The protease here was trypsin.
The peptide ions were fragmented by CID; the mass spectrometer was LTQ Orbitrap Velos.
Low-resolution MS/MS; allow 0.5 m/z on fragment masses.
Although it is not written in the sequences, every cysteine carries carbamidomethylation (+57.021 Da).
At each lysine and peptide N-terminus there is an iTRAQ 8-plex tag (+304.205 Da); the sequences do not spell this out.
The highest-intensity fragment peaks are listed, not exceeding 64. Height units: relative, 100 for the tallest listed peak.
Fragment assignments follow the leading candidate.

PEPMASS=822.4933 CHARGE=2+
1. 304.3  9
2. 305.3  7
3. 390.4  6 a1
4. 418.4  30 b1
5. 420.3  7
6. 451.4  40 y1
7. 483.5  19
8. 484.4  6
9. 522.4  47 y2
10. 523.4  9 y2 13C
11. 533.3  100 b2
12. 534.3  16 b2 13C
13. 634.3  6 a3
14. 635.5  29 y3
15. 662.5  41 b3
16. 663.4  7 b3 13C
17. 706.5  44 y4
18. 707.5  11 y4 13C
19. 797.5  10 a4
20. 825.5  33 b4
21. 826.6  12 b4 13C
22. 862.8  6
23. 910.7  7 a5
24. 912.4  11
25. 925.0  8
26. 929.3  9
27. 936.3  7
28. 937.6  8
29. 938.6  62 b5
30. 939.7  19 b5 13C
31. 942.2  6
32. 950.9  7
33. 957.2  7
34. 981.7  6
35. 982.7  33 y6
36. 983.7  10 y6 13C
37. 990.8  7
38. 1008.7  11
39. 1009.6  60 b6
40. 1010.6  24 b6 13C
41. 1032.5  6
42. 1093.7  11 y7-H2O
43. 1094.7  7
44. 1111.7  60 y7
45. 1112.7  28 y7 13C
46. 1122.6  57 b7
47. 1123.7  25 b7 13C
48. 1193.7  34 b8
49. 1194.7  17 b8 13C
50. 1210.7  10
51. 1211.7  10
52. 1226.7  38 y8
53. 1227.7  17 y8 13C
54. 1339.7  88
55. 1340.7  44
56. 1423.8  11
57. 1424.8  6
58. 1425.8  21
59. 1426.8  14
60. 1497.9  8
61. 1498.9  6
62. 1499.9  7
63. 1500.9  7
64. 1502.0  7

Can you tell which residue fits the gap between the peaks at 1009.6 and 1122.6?
Taking the difference yields 113.0, in agreement with leucine or isoleucine (L/I), residue mass 113.1.

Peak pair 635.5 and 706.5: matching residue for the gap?
The residue matching the gap of 71.0 is alanine (A), residue mass 71.0.

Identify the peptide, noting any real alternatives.
LDEYIAIAK
Est. probability: 99%